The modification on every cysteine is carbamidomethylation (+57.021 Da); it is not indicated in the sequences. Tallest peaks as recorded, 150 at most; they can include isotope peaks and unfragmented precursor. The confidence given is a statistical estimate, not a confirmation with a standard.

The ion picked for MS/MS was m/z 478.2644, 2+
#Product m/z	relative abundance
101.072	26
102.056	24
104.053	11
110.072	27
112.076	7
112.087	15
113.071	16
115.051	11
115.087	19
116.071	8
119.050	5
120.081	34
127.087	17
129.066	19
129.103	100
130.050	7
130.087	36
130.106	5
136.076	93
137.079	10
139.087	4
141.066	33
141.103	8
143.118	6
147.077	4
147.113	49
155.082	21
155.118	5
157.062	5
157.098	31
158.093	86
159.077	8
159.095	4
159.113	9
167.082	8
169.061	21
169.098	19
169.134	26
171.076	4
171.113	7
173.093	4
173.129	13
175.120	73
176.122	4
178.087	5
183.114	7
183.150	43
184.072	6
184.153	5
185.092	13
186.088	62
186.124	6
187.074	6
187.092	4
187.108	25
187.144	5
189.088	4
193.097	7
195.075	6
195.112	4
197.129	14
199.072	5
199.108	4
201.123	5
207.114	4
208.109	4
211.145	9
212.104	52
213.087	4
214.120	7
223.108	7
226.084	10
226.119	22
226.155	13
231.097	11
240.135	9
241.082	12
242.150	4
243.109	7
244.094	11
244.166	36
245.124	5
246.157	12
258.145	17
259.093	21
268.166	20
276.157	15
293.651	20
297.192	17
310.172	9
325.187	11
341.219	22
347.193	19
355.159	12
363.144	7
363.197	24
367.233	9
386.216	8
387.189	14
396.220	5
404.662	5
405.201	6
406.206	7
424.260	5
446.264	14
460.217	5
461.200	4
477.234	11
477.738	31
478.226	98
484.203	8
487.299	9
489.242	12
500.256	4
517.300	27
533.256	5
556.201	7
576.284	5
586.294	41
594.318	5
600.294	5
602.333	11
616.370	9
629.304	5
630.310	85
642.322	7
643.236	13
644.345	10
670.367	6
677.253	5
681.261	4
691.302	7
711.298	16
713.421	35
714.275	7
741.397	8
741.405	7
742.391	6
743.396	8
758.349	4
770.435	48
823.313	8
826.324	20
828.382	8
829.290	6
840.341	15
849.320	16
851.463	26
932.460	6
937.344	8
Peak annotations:
imm. E	102.06
y1-H2O	129.10
y1-NH3	130.09
y1-H2O isotope	130.11
y1	147.11
a2	158.09
a2 isotope	159.10
b2-NH3	169.06
b2	186.09
b2 isotope	187.09
b3-NH3	226.08
internal AGP	226.12
internal AVA	242.15
b3	243.11
y2-H2O	258.15
internal PVA	268.17
y2	276.16
internal AGPV	325.19
internal VAVA	341.22
y3	347.19
internal PVAV	367.23
y4	446.26
y5	517.30
y6	616.37
y7	713.42
y8	770.44
Ranking: {"NAGPVAVAEK": "firm"}
Elemental formula: C41H70N12O14
Calculated monoisotopic mass: 954.5134 Da
Mass error: +0.8 ppm
Bonds covered: 8 of 9
Taxon: Homo sapiens
Measured neutral mass: 954.514 Da

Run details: Derived from Homo sapiens. Conditions of this sample: strain: HCT116 RAD21-mAID-mClover OsTIR1; material: chromatin-bound protein immunoprecipitate. Proteins were proteolysed with trypsin. The instrument used was Q Exactive. Note that fragments of known charge are reported as if singly charged.